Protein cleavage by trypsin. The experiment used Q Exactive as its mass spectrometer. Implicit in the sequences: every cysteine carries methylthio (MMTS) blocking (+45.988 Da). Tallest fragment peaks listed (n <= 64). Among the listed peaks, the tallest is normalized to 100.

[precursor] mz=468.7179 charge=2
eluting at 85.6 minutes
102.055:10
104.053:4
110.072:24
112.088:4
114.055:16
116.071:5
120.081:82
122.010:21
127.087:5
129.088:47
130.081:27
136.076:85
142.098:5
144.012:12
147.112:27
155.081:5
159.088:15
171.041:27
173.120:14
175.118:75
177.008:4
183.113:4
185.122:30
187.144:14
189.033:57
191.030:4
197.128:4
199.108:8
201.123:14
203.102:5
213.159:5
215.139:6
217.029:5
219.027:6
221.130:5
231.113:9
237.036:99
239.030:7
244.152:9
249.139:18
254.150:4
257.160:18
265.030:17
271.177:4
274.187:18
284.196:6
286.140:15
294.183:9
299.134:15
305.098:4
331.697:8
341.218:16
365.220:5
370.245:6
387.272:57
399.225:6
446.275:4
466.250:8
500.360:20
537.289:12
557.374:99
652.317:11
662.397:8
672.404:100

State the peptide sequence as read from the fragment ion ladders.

The precursor's neutral mass is 935.421 Da, given m/z 468.7179 and charge 2+.

The y series goes from the C-terminus, and its starting value is water plus a proton (19.018):
y1 175.118: +156.100 = R
y2 274.187: +99.069 = V
y3 387.272: +113.085 = L/I
y4 500.360: +113.088 = L/I
y5 557.374: +57.014 = G
y6 672.404: +115.030 = D
Last y -> MH+ (whole peptide): 264.02 = possibly C(+45.99) + D

Together the steps give <gap 264.02>DGLLVR, with each open stretch written as its mass. Each L may be isoleucine.

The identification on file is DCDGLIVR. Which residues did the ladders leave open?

264.02 Da is DC[Methylthio], whose residues add up to 264.024.
Whole peptide: calculated 935.420 Da, measured 935.421.

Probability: 0.99
Fragment annotation: 112.09 [imm(R-NH3)], 175.12 [y1], 237.04 [a2], 257.16 [y2-NH3], 265.03 [b2], 274.19 [y2], 284.20 [int GLI], 286.14 [int DGL], 370.25 [y3-NH3], 387.27 [y3], 399.23 [int DGLI], 500.36 [y4], 557.37 [y5], 672.40 [y6]